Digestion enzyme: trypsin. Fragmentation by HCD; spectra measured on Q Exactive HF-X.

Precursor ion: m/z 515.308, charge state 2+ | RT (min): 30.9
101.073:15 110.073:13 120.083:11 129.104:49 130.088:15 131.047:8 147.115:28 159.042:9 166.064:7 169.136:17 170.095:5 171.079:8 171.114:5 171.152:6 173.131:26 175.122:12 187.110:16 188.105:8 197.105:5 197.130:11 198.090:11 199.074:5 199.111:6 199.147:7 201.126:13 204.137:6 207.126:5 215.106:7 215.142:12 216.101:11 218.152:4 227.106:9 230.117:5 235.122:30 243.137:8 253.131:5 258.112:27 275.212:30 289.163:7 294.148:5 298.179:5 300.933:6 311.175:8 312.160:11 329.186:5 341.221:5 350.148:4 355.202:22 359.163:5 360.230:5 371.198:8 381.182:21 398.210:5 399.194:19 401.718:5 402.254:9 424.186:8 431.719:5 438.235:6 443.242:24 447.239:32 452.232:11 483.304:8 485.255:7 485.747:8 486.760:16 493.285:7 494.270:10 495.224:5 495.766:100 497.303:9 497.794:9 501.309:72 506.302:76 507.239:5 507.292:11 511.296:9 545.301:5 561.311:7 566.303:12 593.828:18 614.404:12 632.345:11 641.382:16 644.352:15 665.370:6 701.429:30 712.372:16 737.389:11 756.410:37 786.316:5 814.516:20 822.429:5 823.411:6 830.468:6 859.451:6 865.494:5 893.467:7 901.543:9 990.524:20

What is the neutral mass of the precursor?
Computed: 1028.601 Da. Method: (m/z − 1.00728) × 2.

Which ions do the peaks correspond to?
y1 +K	147.115
y2 +K	275.212
y4 +PE	501.309
y6 +SL	701.429
y7 +L	814.516
y8 +S	901.543
b2 +QS	216.101
b3 +L	329.186
y1-H2O	129.104
y1-NH3	130.088
y4-H2O	483.304
b2-H2O	198.090
b2-NH3	199.074
b3-H2O	311.175
b3-NH3	312.160
b4-H2O	398.210
b4-NH3	399.194
b5-H2O	511.296
b7-H2O	737.389
b8-H2O	865.494
a1	101.073
a2	188.105
prec-H2O^2	506.302
internal SLP	298.179
internal PEK	355.202

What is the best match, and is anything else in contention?
QSLSLPEKK
Estimated confidence: 99%
Also possible: none close

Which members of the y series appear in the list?
y1, y2, y4, y6, y7 and y8.